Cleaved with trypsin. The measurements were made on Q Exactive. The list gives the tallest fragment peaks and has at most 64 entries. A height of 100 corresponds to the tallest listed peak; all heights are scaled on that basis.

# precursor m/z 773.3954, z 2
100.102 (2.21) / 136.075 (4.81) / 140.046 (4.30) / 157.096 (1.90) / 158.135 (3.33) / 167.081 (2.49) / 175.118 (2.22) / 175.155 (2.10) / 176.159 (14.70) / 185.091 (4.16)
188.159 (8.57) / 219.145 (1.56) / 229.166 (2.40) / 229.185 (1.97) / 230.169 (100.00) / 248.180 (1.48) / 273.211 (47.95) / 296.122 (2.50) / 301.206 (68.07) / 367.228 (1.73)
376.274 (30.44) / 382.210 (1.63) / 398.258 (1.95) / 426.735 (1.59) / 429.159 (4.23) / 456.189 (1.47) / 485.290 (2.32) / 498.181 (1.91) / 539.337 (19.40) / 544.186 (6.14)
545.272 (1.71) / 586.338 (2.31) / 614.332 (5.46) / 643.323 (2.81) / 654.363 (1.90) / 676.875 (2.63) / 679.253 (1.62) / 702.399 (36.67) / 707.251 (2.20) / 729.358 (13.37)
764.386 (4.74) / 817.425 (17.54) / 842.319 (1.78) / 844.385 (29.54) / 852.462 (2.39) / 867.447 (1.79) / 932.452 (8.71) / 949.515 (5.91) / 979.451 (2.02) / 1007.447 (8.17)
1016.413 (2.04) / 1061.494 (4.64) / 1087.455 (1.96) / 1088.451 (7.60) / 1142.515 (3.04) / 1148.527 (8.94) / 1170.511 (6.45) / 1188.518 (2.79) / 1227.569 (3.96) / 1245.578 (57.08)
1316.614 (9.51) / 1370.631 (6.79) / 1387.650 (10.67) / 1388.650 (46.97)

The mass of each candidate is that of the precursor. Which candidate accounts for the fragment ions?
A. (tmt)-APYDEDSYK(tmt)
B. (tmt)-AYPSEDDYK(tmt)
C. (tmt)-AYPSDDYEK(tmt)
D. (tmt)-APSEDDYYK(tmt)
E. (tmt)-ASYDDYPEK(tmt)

D
b and y ions matched in the spectrum: 8 for A, 7 for B, 4 for C, 16 for D and 4 for E.

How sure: 0.99
Explained peaks: y1 (376.27) | y2 (539.34) | y3 (702.40) | y4 (817.43) | y5 (932.45) | y6 (1061.49) | y7 (1148.53) | y8 (1245.58) | b1 (301.21) | b2 (398.26) | b3 (485.29) | b4 (614.33) | b5 (729.36) | b6 (844.39) | b7 (1007.45) | b8 (1170.51) | y8-H2O (1227.57) | a1 (273.21) | a4 (586.34) | a7 (979.45) | a8 (1142.52) | precursor-H2O(2+) (764.39) | int PS-CO (157.10) | int PS-H2O (167.08) | int PS (185.09) | int PSED (429.16) | int PSEDD (544.19) | int PSEDDY (707.25) | imm. Y (136.08) | tag ion (230.17)